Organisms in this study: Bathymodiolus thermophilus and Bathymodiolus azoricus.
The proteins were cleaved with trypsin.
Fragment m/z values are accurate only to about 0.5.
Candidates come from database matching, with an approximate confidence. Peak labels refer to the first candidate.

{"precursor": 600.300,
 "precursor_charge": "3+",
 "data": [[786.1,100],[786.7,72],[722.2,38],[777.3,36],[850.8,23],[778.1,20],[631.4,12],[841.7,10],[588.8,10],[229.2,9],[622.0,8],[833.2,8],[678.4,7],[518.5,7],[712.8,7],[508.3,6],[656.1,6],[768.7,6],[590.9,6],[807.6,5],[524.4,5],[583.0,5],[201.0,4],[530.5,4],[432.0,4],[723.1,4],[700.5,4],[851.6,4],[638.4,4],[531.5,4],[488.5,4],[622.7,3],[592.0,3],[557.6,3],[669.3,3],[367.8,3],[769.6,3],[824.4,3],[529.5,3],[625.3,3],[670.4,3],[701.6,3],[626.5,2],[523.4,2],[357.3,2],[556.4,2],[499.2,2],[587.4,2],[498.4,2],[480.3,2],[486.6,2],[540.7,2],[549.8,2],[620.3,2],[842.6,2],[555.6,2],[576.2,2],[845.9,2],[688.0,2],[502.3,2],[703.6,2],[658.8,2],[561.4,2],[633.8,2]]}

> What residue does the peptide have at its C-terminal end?
Lysine, symbol K.

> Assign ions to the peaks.
y7 at 824.4 | y11++ at 622.0 | y12++ +L at 678.4 | y13++ +S at 722.2 | y14++ +Q at 786.1 | y15++ +E at 850.8 | b2 +VE at 229.2 | y15-H2O++ at 841.7

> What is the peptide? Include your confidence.
VEQSLEAAFVDYGKDK (99%)